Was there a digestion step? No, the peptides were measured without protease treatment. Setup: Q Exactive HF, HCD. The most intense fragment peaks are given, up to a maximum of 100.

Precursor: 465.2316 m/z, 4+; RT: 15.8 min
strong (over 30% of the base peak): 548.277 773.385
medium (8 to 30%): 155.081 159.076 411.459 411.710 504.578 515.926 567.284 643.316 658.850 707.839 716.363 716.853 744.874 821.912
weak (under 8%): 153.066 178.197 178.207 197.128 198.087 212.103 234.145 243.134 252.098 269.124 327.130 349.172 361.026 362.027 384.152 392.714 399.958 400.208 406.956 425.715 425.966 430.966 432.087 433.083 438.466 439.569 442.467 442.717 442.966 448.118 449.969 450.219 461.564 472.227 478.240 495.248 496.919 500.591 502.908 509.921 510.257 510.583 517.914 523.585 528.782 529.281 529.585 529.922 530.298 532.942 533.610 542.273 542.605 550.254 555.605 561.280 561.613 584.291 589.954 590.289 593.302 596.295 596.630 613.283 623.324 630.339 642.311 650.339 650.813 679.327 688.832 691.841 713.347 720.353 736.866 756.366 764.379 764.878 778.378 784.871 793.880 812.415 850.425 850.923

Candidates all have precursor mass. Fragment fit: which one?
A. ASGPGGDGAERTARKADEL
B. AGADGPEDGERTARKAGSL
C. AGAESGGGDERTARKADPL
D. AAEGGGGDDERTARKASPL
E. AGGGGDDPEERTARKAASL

Option A, ASGPGGDGAERTARKADEL.

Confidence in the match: high
Peak labels:
mz,ion
155.081,internal-GP
159.076,b2
198.087,b3-H2O
212.103,internal-GPG
243.134,y2-H2O
269.124,internal-GPGG
327.130,internal-PGGD
384.152,internal-PGGDG
411.459,y16(4+)
411.710,y16(4+) iso1
425.715,y17(4+)
425.966,y17(4+) iso1
439.569,y12(3+)
496.919,y14(3+)
515.926,y15(3+)
530.298,y9(2+)
548.277,y16(3+)
567.284,y17(3+)
596.295,y18(3+)
596.630,y18(3+) iso1
630.339,y11(2+)
642.311,b14(2+)
650.339,y12-NH3(2+)
658.850,y12(2+)
716.363,y13(2+)
744.874,y14(2+)
764.379,y15-H2O(2+)
764.878,y15-NH3(2+)
773.385,y15(2+)
821.912,y16(2+)
850.425,y17(2+)
850.923,y17(2+) iso1